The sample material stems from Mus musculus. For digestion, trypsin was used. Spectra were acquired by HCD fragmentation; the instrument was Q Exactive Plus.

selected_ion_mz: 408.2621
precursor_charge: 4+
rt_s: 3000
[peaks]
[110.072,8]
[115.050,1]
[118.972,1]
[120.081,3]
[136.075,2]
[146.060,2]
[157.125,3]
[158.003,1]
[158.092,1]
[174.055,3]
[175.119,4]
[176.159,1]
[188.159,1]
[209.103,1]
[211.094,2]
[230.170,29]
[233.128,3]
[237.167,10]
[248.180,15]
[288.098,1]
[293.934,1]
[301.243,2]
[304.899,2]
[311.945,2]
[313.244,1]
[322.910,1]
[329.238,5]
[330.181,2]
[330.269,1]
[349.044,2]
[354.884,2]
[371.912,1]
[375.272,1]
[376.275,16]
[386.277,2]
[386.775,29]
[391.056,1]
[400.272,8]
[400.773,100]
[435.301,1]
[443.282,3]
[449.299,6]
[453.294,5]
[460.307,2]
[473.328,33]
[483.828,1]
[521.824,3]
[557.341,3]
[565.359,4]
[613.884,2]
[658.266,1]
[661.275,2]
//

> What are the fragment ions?
376.275 (y1), 473.328 (y2), 237.167 (y2++), 329.238 (b1), 443.282 (b2), 400.773 (b3++), 449.299 (b4++), 301.243 (a1), 136.075 (immonium Y), 230.170 (tag ion)

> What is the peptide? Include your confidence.
[+229.1629]-VNK[+229.1629]PPYPK[+229.1629] (99%)

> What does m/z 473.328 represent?
The peak at m/z 473.328 comes from y2, that is, the last 2 residues (PK), charge 1+.